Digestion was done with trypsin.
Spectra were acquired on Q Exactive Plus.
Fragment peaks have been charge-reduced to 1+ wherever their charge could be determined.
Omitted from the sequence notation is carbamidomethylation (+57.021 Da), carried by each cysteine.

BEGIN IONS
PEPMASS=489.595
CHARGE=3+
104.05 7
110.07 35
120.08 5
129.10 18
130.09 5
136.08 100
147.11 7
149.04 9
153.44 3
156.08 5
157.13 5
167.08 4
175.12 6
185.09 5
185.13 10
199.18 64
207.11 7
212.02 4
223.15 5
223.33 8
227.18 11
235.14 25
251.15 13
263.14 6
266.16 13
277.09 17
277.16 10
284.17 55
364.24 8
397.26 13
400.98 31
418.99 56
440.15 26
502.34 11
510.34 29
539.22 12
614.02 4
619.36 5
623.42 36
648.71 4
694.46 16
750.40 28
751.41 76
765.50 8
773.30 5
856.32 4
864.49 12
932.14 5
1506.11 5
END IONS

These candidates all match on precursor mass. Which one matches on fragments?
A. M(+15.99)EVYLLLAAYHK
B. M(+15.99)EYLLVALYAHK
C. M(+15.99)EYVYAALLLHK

The peptide is M(+15.99)EYVYAALLLHK (C). Matched b and y fragment ions: 4 for A, 4 for B and 10 for C.

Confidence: almost certain, 99%
Marked peaks: 104.05 immonium M, 110.07 immonium H, 129.10 y1-H2O, 130.09 y1-NH3, 136.08 immonium Y, 147.11 y1, 157.13 int. AL-CO, 185.13 int. AL, 199.18 int. LL-CO, 223.15 int. LH-CO, 227.18 int. LL, 235.14 int. YV-CO, 251.15 int. LH, 263.14 int. YV, 266.16 y2-H2O, 277.09 b2, 284.17 y2, 364.24 int. LLH, 397.26 y3, 440.15 b3, 510.34 y4, 539.22 b4, 623.42 y5, 694.46 y6, 765.50 y7